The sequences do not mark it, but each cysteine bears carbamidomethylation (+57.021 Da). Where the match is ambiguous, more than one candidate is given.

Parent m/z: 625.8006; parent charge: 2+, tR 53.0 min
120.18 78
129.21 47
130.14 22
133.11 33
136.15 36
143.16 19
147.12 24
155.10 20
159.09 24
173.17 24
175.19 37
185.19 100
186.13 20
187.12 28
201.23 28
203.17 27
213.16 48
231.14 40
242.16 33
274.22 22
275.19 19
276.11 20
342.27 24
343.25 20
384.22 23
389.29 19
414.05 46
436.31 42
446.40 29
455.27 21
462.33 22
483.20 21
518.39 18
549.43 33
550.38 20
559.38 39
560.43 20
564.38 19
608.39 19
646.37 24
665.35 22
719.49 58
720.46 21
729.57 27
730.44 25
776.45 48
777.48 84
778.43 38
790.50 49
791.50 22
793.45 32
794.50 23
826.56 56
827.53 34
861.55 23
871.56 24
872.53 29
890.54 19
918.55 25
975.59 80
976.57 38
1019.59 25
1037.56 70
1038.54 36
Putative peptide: DCGGAAGILGGFR
Confidence: 0.99
Modified residues: only the fixed ones; Formula: C52H83N17O17S; Calculated mass: 1249.5874 Da; Bond coverage: 9 of 12; Taxon: Exaiptasia diaphana; Order not shown by the fragments: D1-C2, G7-I8, G11-F12
Assigned peaks: 120.18 F immonium, 175.19 y1, 276.11 b2, 436.31 y4, 549.43 y5, 719.49 y7, 720.46 y7 iso1, 790.50 y8, 791.50 y8 iso1, 861.55 y9, 872.53 b10, 918.55 y10, 975.59 y11, 976.57 y11 iso1

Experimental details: Source species: Exaiptasia diaphana. The study asks how the identity of the dinoflagellate symbiont (native Breviolum minutum versus non-native Symbiodinium microadriaticum or Durusdinium trenchii) shapes the host proteome and metabolome response of the anemone Aiptasia to heat stress. Inoculated anemones were kept at control temperature or ramped to 32 °C, with 5 replicate jars per symbiont and temperature, and the host fraction was analysed. The sample: material: host tissue fraction (symbionts removed). Proteolysis: trypsin. Tandem mass spectra were obtained on Orbitrap Fusion Lumos by means of HCD fragmentation. Expect fragment mass errors of up to 0.5 m/z.